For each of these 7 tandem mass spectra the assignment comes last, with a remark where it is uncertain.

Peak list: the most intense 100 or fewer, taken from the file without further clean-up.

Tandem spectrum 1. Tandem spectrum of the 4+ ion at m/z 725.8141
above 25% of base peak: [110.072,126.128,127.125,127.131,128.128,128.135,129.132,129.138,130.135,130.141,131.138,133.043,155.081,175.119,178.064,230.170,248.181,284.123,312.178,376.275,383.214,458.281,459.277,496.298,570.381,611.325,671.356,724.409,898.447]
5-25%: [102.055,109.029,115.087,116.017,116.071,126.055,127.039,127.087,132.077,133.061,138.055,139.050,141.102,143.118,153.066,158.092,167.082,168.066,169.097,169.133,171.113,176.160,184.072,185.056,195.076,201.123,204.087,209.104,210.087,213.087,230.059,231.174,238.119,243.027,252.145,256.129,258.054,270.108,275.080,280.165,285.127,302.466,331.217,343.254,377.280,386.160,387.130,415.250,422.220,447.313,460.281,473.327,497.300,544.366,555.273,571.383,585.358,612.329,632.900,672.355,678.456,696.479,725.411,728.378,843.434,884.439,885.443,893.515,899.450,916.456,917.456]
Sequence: [TMT6plex]-LDC[Carbamidomethyl]RS[Phospho]PVGLDC[Carbamidomethyl]C[Carbamidomethyl]NC[Carbamidomethyl]C[Carbamidomethyl]LDLAHR (99%)
Mods: a TMT 6/10/11-plex tag on the N-terminus, carbamidomethylation on C3, phosphorylation on S5, carbamidomethylation on C11, carbamidomethylation on C12, carbamidomethylation on C14 and carbamidomethylation on C15
Molecular formula: C109[13C]4H188N36[15N]O40PS5
Order not fixed by the main ion series: C3-C14, C15-L16
Marked peaks: 110.072 (immonium H), 126.128 (reporter ion), 127.125 (reporter ion), 127.131 (reporter ion), 128.128 (reporter ion), 128.135 (reporter ion), 129.132 (reporter ion), 129.138 (reporter ion), 130.135 (reporter ion), 130.141 (reporter ion), 131.138 (reporter ion), 133.043 (immonium C(cam)), 158.092 (y1-NH3), 175.119 (y1), 230.170 (cleaved tag), 231.174 (cleaved tag 13C), 312.178 (y2), 343.254 (b1), 383.214 (y3), 422.220 (b5-H3PO4++), 458.281 (b2), 496.298 (y4), 497.300 (y4 13C), 611.325 (y5), 612.329 (y5 13C), 843.434 (b5-H3PO4), 884.439 (y7), 885.443 (y7 13C)

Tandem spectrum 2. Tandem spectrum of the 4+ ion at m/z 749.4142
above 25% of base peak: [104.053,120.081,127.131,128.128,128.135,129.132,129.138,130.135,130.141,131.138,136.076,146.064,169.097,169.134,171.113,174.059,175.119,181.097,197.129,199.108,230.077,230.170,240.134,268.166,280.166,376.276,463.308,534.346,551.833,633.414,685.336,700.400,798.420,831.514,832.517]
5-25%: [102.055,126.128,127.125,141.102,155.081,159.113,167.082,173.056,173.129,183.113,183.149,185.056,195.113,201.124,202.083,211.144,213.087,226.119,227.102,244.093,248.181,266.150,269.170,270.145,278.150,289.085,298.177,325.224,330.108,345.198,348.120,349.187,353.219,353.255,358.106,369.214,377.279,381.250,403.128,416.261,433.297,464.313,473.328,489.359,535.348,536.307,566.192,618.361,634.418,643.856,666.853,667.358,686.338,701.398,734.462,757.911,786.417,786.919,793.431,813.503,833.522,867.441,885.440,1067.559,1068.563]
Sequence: no peptide assigned

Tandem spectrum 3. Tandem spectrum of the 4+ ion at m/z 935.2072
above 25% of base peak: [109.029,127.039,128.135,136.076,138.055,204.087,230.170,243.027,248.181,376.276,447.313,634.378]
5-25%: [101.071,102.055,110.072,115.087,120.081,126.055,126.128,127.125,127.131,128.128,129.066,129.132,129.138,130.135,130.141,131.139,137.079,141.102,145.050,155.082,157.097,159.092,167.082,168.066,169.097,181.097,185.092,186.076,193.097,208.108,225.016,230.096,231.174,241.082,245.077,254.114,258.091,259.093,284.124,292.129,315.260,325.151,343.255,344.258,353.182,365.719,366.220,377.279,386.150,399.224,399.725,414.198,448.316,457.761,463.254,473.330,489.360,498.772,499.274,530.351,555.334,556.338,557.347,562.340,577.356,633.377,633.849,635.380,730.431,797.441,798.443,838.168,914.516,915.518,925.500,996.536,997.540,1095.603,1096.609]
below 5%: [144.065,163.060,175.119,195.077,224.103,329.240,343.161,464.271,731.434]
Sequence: no confident match

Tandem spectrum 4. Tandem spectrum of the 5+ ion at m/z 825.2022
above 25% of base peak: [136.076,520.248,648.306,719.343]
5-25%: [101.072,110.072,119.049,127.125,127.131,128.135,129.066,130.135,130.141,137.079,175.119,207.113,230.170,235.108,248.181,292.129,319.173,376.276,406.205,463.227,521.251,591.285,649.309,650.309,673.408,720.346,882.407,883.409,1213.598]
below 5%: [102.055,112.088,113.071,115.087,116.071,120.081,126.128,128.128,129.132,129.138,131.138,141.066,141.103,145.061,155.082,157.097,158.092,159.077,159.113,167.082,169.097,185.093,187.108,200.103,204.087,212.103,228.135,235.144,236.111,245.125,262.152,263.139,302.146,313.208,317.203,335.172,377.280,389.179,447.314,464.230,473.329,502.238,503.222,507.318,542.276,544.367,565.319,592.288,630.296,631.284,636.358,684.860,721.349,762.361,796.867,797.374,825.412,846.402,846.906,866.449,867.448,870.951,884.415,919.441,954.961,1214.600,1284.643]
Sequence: unknown

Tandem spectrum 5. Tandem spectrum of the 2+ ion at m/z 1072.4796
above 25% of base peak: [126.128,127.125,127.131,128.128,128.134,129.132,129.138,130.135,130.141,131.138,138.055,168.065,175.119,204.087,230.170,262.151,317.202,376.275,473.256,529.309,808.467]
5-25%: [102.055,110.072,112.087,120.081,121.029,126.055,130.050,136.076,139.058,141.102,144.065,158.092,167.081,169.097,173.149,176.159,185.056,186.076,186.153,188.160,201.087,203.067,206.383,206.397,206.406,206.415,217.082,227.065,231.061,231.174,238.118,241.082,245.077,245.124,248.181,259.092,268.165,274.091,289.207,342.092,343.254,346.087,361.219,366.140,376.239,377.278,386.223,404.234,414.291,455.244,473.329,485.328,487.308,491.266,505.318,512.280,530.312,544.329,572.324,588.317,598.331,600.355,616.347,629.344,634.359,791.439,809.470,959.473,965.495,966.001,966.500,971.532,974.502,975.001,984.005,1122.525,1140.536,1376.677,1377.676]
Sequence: [TMT6plex]-SSS[Phospho]VGSSSSYPIS[Phospho]PAVSR (80%); else [TMT6plex]-SSSVGS[Phospho]SSSYPIS[Phospho]PAVSR (15%)
Marked peaks, taking the likeliest candidate: 112.087 (immonium R-NH3), 126.128 (reporter ion), 127.125 (reporter ion), 127.131 (reporter ion), 128.128 (reporter ion), 128.134 (reporter ion), 129.132 (reporter ion), 129.138 (reporter ion), 130.135 (reporter ion), 130.141 (reporter ion), 131.138 (reporter ion), 136.076 (immonium Y), 158.092 (y1-NH3), 175.119 (y1), 230.170 (cleaved tag), 231.174 (cleaved tag 13C), 245.124 (y2-NH3), 262.151 (y2), 268.165 (internal PAV), 289.207 (a1), 317.202 (b1), 361.219 (y3), 376.239 (a2), 386.223 (b2-H2O), 404.234 (b2), 473.256 (b3-H3PO4), 512.280 (y5-NH3), 529.309 (y5), 530.312 (y5 13C), 572.324 (b4-H3PO4), 598.331 (y6-H3PO4), 629.344 (b5-H3PO4), 808.467 (y8-H3PO4), 809.470 (y8-H3PO4 13C), 971.532 (y9-H3PO4), 1140.536 (b10-H3PO4), 1376.677 (y14-H3PO4), 1377.676 (y14-H3PO4 13C)

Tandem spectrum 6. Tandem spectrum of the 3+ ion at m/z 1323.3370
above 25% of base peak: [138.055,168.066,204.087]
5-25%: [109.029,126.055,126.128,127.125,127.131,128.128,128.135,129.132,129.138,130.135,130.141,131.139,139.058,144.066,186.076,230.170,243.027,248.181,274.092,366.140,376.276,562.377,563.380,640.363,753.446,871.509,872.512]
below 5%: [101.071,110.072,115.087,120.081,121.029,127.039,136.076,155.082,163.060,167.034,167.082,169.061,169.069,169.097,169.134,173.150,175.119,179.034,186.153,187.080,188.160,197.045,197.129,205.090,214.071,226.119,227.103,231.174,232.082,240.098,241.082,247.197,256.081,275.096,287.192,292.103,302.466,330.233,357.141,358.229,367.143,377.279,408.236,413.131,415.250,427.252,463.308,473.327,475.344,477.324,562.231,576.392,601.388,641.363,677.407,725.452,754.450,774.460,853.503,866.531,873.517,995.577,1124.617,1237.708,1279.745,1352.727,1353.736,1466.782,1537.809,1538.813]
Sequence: none found

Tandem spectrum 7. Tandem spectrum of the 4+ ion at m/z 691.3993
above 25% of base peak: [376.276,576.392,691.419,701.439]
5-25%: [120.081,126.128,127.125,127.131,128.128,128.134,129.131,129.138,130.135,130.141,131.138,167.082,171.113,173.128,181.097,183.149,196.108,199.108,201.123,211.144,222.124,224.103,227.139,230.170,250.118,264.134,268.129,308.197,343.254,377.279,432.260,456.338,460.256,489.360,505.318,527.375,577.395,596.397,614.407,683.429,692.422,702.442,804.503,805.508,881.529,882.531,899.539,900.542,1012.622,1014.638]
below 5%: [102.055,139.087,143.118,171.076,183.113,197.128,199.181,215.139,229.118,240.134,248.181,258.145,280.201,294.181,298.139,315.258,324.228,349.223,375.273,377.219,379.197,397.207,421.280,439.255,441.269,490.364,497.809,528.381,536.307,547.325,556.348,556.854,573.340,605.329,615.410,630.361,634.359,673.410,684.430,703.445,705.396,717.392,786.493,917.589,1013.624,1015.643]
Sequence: unknown

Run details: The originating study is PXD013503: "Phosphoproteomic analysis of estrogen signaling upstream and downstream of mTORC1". Species sampled: Homo sapiens. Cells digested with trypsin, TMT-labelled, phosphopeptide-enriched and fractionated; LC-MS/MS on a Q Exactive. Tandem mass spectra were obtained on Q Exactive.